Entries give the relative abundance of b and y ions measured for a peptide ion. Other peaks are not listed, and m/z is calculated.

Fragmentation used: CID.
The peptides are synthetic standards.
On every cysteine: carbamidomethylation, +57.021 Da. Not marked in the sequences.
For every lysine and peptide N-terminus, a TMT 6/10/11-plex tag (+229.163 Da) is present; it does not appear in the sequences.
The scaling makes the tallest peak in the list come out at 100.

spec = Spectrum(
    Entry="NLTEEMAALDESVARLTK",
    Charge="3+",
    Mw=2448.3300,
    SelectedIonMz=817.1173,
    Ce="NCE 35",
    productMz=[344.213,376.276,409.276,457.297,477.323,502.327,558.345,566.848,590.407,624.361,680.904,687.387,716.422,746.509,751.941,881.982,916.614,930.472,946.503,947.471,987.014,997.027,1003.646,1018.508,1037.538,1053.569,1089.545,1132.689,1202.629,1247.716,1317.656,1360.800,1431.837,1446.698,1502.874,1633.914],
    abundance=[32,26,1,14,17,32,23,100,25,19,9,25,23,6,22,25,6,22,25,17,9,57,7,17,17,30,19,10,9,6,29,4,3,7,1,1],
    assignment=["b1","y1","y5²⁺","b2","y2","y7²⁺","b3","y8²⁺","y3","y9²⁺","y10²⁺","b4","y11²⁺","y4","y12²⁺","y14²⁺","y6","b15²⁺","y15²⁺","b6","b16²⁺","y16²⁺","y7","b7","b17²⁺","y17²⁺","b8","y8","b9","y9","b10","y10","y11","b11","y12","y13"]
)

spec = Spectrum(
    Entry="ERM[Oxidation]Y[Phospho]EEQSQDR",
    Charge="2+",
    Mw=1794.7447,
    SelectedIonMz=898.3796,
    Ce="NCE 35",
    productMz=[290.146,359.213,418.204,505.237,515.314,517.714,633.295,641.226,646.265,662.349,719.277,753.810,762.338,811.324,891.380,1034.422,1134.410,1163.464,1281.445,1291.523,1437.546,1506.613,1621.640],
    abundance=[5,30,17,16,22,5,67,2,6,2,30,11,88,40,3,27,6,37,5,9,20,11,100],
    assignment=["y2","b1","y3","y4","b2","b5²⁺","y5","y9²⁺","b7²⁺","b3","y10²⁺","b9²⁺","y6","b10²⁺","y7","b5","y8","b6","y9","b7","y10","b9","b10"]
)

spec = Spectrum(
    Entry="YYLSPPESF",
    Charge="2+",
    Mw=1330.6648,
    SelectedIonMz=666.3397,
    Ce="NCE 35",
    productMz=[253.118,393.234,479.214,556.297,576.266,669.381,756.413,776.383,853.466,1079.561,1166.593],
    abundance=[5,3,5,10,81,2,100,2,1,12,2],
    assignment=["y2","b1","y4","b2","y5","b3","b4","y7","b5","b7","b8"]
)

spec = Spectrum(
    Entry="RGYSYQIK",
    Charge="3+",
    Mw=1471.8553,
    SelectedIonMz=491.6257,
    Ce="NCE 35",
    productMz=[188.642,193.639,222.150,245.184,303.682,347.198,376.276,386.271,428.729,434.260,443.293,549.301,606.356,617.418,693.388,780.482,856.451,867.514,984.510,1030.577,1097.594],
    abundance=[2,2,4,1,3,11,100,3,21,2,3,17,3,23,4,6,9,1,8,1,2],
    assignment=["y1²⁺","b1²⁺","b2²⁺","y2²⁺","b3²⁺","b4²⁺","y1","b1","b5²⁺","y5²⁺","b2","b7²⁺","b3","y3","b4","y4","b5","y5","b6","y6","b7"]
)